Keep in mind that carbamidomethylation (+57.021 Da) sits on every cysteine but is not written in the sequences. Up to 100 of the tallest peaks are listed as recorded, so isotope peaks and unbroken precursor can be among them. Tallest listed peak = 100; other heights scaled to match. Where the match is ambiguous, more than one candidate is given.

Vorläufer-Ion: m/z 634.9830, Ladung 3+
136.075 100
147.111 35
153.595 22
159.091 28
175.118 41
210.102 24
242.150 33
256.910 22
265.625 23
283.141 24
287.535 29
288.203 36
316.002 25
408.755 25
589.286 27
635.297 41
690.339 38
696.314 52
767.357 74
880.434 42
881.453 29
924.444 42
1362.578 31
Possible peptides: {"HGLAMADAIVYATAQDQK": "high"}
Monoisotopic mass: 1901.9305 Da
Precursor mass error: -1.8 ppm
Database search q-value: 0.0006
Source protein: Ribonuclease VapC (vapC, A0A0K2GIA7)
Taxon: Nitrospira moscoviensis
Residues the ladder does not order: H1-D7, Y11-A12, A14-Q17
What each peak is: y1 at 147.111; y5 at 589.286; y6 at 690.339; y8 at 924.444; b7 at 696.314; b8 at 767.357; b9 at 880.434; internal GLA at 242.150; imm Y at 136.075

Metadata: Sample source (organism): Nitrospira moscoviensis. The digesting enzyme was trypsin. The instrument was Q Exactive.